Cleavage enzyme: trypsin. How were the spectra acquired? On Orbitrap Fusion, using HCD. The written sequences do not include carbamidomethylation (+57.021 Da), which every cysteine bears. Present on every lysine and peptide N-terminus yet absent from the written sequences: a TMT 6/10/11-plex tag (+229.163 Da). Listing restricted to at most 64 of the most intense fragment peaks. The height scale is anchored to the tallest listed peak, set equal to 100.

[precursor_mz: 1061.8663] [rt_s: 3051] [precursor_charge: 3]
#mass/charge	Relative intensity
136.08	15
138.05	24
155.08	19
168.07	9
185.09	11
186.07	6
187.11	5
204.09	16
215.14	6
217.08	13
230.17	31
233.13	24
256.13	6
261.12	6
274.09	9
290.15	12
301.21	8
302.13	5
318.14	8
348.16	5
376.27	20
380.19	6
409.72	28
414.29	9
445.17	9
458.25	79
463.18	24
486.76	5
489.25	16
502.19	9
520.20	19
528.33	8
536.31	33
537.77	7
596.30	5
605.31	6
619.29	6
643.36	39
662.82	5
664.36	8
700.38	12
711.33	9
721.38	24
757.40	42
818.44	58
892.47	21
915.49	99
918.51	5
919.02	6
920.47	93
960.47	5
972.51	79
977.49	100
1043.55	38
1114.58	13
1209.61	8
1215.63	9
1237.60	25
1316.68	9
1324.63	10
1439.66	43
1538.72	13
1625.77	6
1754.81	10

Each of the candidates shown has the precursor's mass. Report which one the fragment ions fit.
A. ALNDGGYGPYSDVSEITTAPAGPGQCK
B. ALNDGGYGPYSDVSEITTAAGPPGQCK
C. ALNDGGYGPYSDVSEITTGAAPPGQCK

B fits best.

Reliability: strong, 90%
Interpreted peaks:
y1: 376.27
y2: 536.31
y3: 664.36
y4: 721.38
y5: 818.44
y5^2: 409.72
y6: 915.49
y6^2: 458.25
y7: 972.51
y7^2: 486.76
y8: 1043.55
y9: 1114.58
y10: 1215.63
y11: 1316.68
b1: 301.21
b2: 414.29
b3: 528.33
b4: 643.36
b5: 700.38
b6: 757.40
b7: 920.47
b8: 977.49
b10: 1237.60
b11: 1324.63
b12: 1439.66
b13: 1538.72
b14: 1625.77
b15: 1754.81
a7: 892.47
a10: 1209.61
int GP: 155.08
int VS: 187.11
int IT: 215.14
int SE: 217.08
int PY-CO: 233.13
int PY: 261.12
int SDV: 302.13
int YGP: 318.14
int PYS: 348.16
int PPGQ: 380.19
int PYSD: 463.18
immonium Y: 136.08
tag ion: 230.17